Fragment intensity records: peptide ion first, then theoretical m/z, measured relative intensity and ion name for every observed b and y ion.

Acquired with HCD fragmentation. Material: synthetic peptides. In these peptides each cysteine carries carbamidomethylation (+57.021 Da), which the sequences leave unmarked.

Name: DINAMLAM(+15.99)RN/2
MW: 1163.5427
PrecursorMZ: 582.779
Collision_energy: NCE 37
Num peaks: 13
133.06 60 y1
229.12 66 b2
289.16 17 y2
310.66 3 y5++
343.16 100 b3
414.20 55 b4
436.20 17 y3
507.23 77 y4
545.24 4 b5
620.32 78 y5
751.36 51 y6
822.40 21 y7
936.44 22 y8

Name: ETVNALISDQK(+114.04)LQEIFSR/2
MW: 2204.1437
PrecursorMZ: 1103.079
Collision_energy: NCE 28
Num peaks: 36
175.12 6 y1
231.10 3 b2
262.15 14 y2
330.17 2 b3
409.22 33 y3
444.21 6 b4
515.25 27 b5
522.30 17 y4
628.33 26 b6
651.35 19 y5
732.88 4 y11++
741.41 12 b7
779.40 24 y6
789.42 5 y12++
828.45 3 b8
845.96 5 y13++
881.48 7 y14++
892.49 24 y7
938.50 14 y15++
943.47 5 b9
988.03 6 y16++
1038.56 3 y17++
1071.53 2 b10
1134.63 13 y8
1262.69 20 y9
1313.67 5 b11
1377.71 23 y10
1426.75 3 b12
1464.74 100 y11
1554.81 1 b13
1577.83 41 y12
1683.85 1 b14
1690.91 14 y13
1761.95 4 y14
1796.94 2 b15
1875.99 2 y15

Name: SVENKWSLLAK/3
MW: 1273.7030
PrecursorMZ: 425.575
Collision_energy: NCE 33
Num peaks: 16
147.11 90 y1
187.11 50 b2
218.15 100 y2
316.15 3 b3
331.23 52 y3
423.27 16 y7++
444.32 25 y4
480.29 17 y8++
531.35 75 y5
544.81 7 y9++
594.34 3 y10++
717.43 84 y6
744.37 3 b6
831.40 4 b7
845.52 19 y7
959.57 4 y8

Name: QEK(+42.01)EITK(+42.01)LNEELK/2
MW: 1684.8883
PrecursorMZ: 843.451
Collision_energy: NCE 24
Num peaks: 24
147.11 8 y1
258.11 12 b2
260.20 11 y2
389.24 8 y3
428.21 16 b3
518.28 8 y4
557.26 11 b4
632.33 34 y5
649.34 1 b10++
670.34 13 b5
714.90 25 y11++
745.41 42 y6
771.39 4 b6
779.42 3 y12++
915.51 34 y7
941.49 5 b7
1016.56 100 y8
1054.58 4 b8
1129.65 45 y9
1258.69 41 y10
1297.66 1 b10
1426.71 1 b11
1428.79 18 y11
1539.79 2 b12

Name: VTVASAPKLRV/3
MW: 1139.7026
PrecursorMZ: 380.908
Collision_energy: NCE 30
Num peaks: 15
118.09 4 y1
201.12 69 b2
274.19 4 y2
306.71 54 y5++
342.23 15 y6++
385.75 31 y7++
387.27 6 y3
421.27 90 y8++
470.80 51 y9++
515.37 6 y4
521.32 37 y10++
612.42 100 y5
683.46 19 y6
770.49 68 y7
841.53 94 y8

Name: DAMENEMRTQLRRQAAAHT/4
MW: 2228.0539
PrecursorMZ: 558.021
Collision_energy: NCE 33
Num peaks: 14
120.07 11 y1
187.07 14 b2
257.12 2 y2
318.11 2 b3
470.27 2 y12+++
513.95 6 y13+++
556.96 2 y14+++
594.98 16 y15+++
598.29 4 y6
637.99 45 y16+++
658.32 9 b17+++
681.67 100 y17+++
704.01 17 b18+++
705.35 10 y18+++

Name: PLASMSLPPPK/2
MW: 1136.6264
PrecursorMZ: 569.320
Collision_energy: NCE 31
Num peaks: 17
147.11 3 y1
211.14 40 b2
244.17 11 y2
282.18 17 b3
341.22 27 y3
369.21 6 b4
438.27 100 y4
500.25 2 b5
551.36 3 y5
587.29 5 b6
638.39 9 y6
700.37 7 b7
769.43 10 y7
797.42 2 b8
856.46 29 y8
927.50 71 y9
1040.58 22 y10

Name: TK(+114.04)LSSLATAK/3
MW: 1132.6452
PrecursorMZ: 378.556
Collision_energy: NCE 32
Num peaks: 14
147.11 65 y1
218.15 56 y2
319.20 65 y3
339.20 8 y7++
344.19 21 b2
390.23 100 y4
457.28 20 b3
503.32 18 y5
544.31 5 b4
590.35 24 y6
631.34 23 b5
677.38 25 y7
744.43 7 b6
790.47 6 y8

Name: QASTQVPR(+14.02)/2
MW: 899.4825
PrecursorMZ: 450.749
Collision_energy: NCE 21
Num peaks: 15
189.13 4 y1
200.10 25 b2
257.16 4 y4++
286.19 100 y2
287.14 5 b3
307.68 10 y5++
351.20 16 y6++
385.26 56 y3
386.72 2 y7++
388.18 6 b4
513.31 59 y4
614.36 18 y5
615.31 1 b6
701.39 48 y6
772.43 10 y7

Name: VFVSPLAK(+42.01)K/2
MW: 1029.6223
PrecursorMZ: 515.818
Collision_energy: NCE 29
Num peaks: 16
147.11 6 y1
247.14 89 b2
299.70 19 y5++
317.22 12 y2
343.22 4 y6++
346.21 11 b3
388.26 8 y3
392.75 1 y7++
433.24 6 b4
466.28 2 y8++
501.34 4 y4
598.39 62 y5
685.42 75 y6
714.42 2 b7
784.49 100 y7
931.56 16 y8

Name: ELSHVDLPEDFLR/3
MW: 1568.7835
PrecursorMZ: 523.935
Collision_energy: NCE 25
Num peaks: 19
175.12 3 y1
243.13 1 b2
275.65 1 y4++
288.20 4 y2
341.16 1 b6++
388.70 100 y6++
397.71 2 b7++
435.27 12 y3
445.24 2 y7++
446.23 4 b8++
467.22 1 b4
550.30 38 y4
566.29 2 b5
679.34 29 y5
681.32 14 b6
720.88 1 y12++
776.39 79 y6
794.40 29 b7
1004.50 1 y8

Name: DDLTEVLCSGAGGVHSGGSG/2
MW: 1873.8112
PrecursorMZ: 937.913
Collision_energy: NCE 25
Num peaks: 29
231.06 4 b2
344.15 22 b3
364.15 4 y5
445.19 30 b4
501.21 26 y6
574.24 37 b5
600.27 5 y7
601.76 3 y14++
651.30 3 y15++
657.30 17 y8
673.30 75 b6
714.32 46 y9
715.82 3 y16++
756.34 1 b15++
766.34 17 y17++
785.35 16 y10
786.39 38 b7
822.89 6 y18++
842.38 49 y11
929.41 82 y12
946.42 14 b8
1033.45 6 b9
1089.44 100 y13
1161.51 8 b11
1202.52 83 y14
1218.53 3 b12
1301.59 25 y15
1430.63 6 y16
1531.68 2 y17